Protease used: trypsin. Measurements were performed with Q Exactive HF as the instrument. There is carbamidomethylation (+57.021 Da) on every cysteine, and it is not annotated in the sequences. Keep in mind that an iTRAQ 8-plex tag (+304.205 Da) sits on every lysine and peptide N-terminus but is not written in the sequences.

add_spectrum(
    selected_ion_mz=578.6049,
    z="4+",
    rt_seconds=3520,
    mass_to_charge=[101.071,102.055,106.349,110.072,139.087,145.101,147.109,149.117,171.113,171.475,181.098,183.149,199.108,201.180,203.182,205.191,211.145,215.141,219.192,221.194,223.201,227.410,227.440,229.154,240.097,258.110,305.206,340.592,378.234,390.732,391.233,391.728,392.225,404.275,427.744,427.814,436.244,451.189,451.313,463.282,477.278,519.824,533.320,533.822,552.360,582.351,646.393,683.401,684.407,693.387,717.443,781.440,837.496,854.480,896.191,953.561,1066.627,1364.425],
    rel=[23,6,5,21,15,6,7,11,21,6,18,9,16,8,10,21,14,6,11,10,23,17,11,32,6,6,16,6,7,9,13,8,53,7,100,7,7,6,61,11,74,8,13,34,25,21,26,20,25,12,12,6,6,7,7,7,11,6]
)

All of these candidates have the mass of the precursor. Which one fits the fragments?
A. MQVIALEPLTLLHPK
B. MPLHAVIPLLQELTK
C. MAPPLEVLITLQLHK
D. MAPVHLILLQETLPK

Answer: B, MPLHAVIPLLQELTK. Matched b and y ion counts: 1 for A, 11 for B, 1 for C and 5 for D.

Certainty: confident, 99%
Assigned peaks:
b5++: 427.744
b6++: 477.278
y1: 451.313
b4++: 392.225
b7++: 533.822
b3: 646.393
y2: 552.360
immonium Q: 101.071
AV internal: 171.113
immonium H: 110.072
b8++: 582.351
PL internal: 211.145
b7: 1066.627
PL-CO internal: 183.149
b6: 953.561
b1: 436.244
b5: 854.480
immonium E: 102.055